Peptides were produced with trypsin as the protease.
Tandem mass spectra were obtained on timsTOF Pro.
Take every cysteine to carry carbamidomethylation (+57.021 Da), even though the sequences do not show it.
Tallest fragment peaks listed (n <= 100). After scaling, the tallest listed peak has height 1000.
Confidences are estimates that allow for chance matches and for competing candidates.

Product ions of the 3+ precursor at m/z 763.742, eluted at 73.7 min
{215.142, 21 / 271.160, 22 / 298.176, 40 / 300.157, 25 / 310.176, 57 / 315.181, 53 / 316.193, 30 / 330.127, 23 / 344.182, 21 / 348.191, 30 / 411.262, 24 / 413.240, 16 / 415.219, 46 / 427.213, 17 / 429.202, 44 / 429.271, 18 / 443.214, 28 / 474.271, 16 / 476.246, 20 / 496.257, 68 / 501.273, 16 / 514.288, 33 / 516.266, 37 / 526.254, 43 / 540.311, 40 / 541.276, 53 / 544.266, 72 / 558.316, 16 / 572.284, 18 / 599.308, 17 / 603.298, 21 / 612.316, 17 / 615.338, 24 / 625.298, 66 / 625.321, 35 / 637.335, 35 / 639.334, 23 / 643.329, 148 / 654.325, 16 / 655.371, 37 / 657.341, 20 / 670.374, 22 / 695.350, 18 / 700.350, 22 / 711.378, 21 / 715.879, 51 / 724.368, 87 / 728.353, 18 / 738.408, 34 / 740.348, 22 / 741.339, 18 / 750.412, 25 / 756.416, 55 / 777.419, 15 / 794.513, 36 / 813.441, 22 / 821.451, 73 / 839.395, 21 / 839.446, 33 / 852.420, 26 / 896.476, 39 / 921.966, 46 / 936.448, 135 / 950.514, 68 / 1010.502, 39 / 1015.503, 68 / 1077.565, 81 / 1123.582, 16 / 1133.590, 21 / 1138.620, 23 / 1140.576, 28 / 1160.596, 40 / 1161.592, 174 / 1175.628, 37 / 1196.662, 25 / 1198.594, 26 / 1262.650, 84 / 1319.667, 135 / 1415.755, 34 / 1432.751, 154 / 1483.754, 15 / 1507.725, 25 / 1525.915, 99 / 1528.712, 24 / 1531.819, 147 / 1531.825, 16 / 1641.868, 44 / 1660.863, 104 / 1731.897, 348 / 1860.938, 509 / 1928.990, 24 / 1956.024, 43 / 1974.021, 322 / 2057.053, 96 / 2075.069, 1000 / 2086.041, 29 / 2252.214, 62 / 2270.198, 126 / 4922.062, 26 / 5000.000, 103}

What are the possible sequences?
TITLEAEVTGLPKPDVEWYK, probability 0.99

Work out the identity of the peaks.
2075.069  y18
1860.938  y16
1731.897  y15
1974.021  y17
1161.592  y9
1432.751  y12
1531.819  y13
936.448  y7
1660.863  y14
2057.053  y18-H2O
724.368  y5
496.257  y3
625.298  y4
310.176  y2
921.966  y16-H2O(2+)
415.219  int. TLEA
429.202  int. EAEV
1956.024  y17-H2O
298.176  b3-H2O
839.446  b8-H2O
443.214  int. LEAE
300.157  int. AEV
411.262  b4-H2O
839.395  y6
215.142  b2
344.182  int. TLE
429.271  b4
558.316  b5

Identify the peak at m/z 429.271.
The identity of the m/z 429.271 peak is b4: the first 4 residues (TITL), charge 1+.

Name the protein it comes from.
non-specific serine/threonine protein kinase (EDS130_LOCUS7710, A0A813X2V2, Adineta ricciae), residues 3476 to 3495 (not unique: other genes encoding it, 1).

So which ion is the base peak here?
At m/z 2075.069 the ion is y18, which denotes the last 18 residues (TLEAEVTGLPKPDVEWYK), charge 1+.